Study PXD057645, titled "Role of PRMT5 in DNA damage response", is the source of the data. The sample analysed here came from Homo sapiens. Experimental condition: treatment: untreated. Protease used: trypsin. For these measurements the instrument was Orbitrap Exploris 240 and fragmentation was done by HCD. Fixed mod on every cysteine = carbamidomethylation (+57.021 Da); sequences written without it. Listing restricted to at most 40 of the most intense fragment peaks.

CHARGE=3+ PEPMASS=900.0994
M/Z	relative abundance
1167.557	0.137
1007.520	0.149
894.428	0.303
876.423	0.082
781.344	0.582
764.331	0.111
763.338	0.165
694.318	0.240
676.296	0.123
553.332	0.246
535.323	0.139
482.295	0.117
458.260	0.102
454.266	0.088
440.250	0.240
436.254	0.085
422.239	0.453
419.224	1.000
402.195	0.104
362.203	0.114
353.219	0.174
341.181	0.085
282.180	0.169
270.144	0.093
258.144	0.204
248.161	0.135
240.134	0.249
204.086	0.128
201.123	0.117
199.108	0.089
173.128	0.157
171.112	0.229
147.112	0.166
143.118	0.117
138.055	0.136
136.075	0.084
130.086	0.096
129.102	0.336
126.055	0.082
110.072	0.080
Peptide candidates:
* VASISLPTSCASAGTQCLISGW(diox)GNTK, probability 0.40
Measured neutral mass: 2697.276 Da
Peak identities: y1-H2O+ = 129.102; y1-NH3+ = 130.086; a2+ = 143.118; y1+ = 147.112; b2+ = 171.112; int SI-CO = 173.128; int PT = 199.108; int SI = 201.123; b3-H2O+ = 240.134; y2+ = 248.161; b3+ = 258.144; b4-H2O+ = 353.219; y3+ = 362.203; y4-NH3+ = 402.195; y4+ = 419.224; b5-H2O+ = 440.250; b5+ = 458.260; b6-H2O+ = 553.332; y6+ = 694.318; y7-H2O+ = 763.338; y7+ = 781.344; y8-H2O+ = 876.423; y8+ = 894.428; y9+ = 1007.520